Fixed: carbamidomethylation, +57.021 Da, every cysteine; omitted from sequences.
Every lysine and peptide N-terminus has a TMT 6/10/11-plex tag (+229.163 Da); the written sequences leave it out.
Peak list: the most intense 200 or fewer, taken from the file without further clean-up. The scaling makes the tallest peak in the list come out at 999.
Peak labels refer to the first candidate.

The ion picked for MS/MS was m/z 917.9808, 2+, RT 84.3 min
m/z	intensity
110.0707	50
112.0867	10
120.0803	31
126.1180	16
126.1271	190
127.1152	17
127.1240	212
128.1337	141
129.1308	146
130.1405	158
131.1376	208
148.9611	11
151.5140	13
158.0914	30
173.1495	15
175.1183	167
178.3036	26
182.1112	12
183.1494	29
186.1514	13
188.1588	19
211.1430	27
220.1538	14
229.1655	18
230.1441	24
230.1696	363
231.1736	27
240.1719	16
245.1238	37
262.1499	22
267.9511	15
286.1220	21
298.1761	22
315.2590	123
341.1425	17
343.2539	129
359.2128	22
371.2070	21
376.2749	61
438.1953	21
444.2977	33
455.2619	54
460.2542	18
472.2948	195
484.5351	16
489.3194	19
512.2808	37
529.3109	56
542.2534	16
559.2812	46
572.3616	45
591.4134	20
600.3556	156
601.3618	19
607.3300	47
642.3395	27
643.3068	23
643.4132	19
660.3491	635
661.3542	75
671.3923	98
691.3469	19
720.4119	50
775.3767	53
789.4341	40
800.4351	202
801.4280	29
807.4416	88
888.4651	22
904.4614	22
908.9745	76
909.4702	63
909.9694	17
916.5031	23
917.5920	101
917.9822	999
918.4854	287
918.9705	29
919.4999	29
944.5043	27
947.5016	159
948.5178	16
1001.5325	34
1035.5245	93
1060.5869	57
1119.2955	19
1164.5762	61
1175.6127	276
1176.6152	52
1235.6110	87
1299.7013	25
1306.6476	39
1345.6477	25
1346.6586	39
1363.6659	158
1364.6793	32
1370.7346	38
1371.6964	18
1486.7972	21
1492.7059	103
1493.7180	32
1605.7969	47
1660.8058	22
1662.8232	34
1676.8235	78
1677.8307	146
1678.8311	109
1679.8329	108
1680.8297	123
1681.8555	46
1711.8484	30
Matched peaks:
175.1183  y1
262.1499  y2
529.3109  y5
660.3491  y6
775.3767  y7
888.4651  y8
1035.5245  y9
1164.5762  y10
1235.6110  y11
1492.7059  y13
343.2539  b1
472.2948  b2
600.3556  b3
671.3923  b4
800.4351  b5
947.5016  b6
1060.5869  b7
1175.6127  b8
1306.6476  b9
1363.6659  b10
158.0914  y1-NH3
245.1238  y2-NH3
455.2619  y4-NH3
512.2808  y5-NH3
642.3395  y6-H2O
1345.6477  b10-H2O
1346.6586  b10-NH3
315.2590  a1
444.2977  a2
572.3616  a3
908.9745  p-H2O²⁺
917.9822  p²⁺
183.1494  int PL-CO
211.1430  int PL
286.1220  int MGP
298.1761  int PLS
112.0867  Imm-R-NH3
120.0803  Imm-F
230.1696  whole tag
126.1180  reporter ion
126.1271  reporter ion
127.1240  reporter ion
128.1337  reporter ion
129.1308  reporter ion
130.1405  reporter ion
131.1376  reporter ion
231.1736  whole tag+i
601.3618  b3+i
661.3542  y6+i
909.4702  p-H2O²⁺+i
909.9694  p-H2O²⁺+2i
918.4854  p²⁺+i
1176.6152  b8+i
1364.6793  b10+i
1493.7180  y13+i
Assignment: LEQAEFIDMGPLSR (confidence 0.99)
PTMs: only the fixed ones
Chemical formula: C78[13C]4H132N19[15N]O25S
Monoisotopic mass: 1833.9498 Da
Explained intensity: 76%
Backbone bonds with an ion: 12 of 13
Residues the ladder does not order: P11-L12
Probably mixed in: ETFLSHPPQDAANLESLIPSAER/3 at m/z 917.81, with y5 559.2812, b3 607.3300, b4 720.4119, b5 807.4416, b6 944.5043, y13 1370.7346

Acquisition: Species in the dataset: Homo sapiens and Mus musculus. Experimental condition: method: TMT isobaric labelling, high pH reversed-phase fractionation, nanoLC-MS/MS DDA; fraction: fraction 11. Peptides were produced with trypsin as the protease. These are HCD spectra.